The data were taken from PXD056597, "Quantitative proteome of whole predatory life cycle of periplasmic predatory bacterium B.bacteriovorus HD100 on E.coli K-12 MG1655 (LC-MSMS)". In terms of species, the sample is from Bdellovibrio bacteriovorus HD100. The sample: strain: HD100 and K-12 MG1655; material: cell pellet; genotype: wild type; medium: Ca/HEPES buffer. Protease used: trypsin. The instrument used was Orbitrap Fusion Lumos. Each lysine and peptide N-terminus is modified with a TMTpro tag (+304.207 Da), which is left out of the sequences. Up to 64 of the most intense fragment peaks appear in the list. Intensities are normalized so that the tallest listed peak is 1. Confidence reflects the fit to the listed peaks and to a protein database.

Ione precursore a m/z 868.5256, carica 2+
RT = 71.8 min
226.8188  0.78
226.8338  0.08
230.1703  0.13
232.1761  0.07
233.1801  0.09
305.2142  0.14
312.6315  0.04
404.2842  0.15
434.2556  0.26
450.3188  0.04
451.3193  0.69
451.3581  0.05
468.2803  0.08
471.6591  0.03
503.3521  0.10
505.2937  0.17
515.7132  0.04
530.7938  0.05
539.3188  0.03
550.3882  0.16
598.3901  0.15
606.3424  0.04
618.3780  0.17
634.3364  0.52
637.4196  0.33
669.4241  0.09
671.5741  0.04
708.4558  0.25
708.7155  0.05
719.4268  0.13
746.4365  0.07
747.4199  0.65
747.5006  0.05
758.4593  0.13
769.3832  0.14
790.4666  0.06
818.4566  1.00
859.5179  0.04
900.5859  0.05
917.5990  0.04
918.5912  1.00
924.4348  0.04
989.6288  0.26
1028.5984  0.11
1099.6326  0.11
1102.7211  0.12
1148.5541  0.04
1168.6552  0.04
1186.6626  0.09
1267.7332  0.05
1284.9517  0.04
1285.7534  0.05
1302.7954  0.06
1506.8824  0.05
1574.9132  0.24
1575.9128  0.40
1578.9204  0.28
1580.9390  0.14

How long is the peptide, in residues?
The peptide is 11 residues long.

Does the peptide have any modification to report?
None to report.

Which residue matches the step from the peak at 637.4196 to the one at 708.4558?
Peak-to-peak difference 71.0362; matches alanine (A), residue mass 71.0371.

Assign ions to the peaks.
451.3193 y1
550.3882 y2
637.4196 y3
708.4558 y4
918.5912 y6
989.6288 y7
1102.7211 y8
1302.7954 y10
434.2556 b1
505.2937 b2
634.3364 b3
747.4199 b4
818.4566 b5
1028.5984 b7
1099.6326 b8
1186.6626 b9
900.5859 y6-H2O
1168.6552 b9-H2O
606.3424 a3
719.4268 a4
790.4666 a5
859.5179 precursor-H2O²⁺
468.2803 PLASV internal
305.2142 cleaved tag

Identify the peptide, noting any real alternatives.
* EAELAPLASVK, 99%

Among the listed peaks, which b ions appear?
b1, b2, b3, b4, b5, b7, b8 and b9.